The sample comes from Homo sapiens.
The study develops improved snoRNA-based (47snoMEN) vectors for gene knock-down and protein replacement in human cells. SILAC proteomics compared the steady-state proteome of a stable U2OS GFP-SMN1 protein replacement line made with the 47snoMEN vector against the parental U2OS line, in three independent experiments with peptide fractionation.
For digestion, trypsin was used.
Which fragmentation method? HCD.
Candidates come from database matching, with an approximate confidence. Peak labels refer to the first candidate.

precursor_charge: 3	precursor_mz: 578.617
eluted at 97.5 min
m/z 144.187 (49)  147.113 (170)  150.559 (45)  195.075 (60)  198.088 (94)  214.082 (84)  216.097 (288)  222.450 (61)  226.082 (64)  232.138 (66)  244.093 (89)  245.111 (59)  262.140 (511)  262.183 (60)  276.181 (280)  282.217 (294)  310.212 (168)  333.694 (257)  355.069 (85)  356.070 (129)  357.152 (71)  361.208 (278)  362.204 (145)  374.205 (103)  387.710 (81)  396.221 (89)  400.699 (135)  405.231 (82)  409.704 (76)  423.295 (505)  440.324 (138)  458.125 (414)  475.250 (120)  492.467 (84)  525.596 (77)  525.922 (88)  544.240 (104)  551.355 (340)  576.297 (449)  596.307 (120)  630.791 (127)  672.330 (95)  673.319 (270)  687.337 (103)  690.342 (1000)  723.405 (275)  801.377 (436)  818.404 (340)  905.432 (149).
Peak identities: y6 = 690.342, y2 = 262.140, y5 = 576.297, y7-NH3 = 801.377, y7 = 818.404, int SQ = 216.097, y3 = 361.208, y6-NH3 = 673.319, y1 = 147.113, y8 = 905.432, y7-H2O++ = 400.699, y4 = 475.250, y6-H2O = 672.330, int SQ-H2O = 198.088, int QD = 244.093, y7++ = 409.704, y2-NH3 = 245.111
Proposed peptide: [Acetyl]-M[Oxidation]ILIQDGSQNTNVDK
Estimated confidence: 99%
Modified residues: acetylation on the N-terminus and oxidation on M1; Elemental formula: C71H120N20O28S; Monoisotopic mass: 1732.8302 Da; Cleavages seen: 8 of 14; Observed mass: 1732.829 Da; Order not shown by the fragments: M1-G7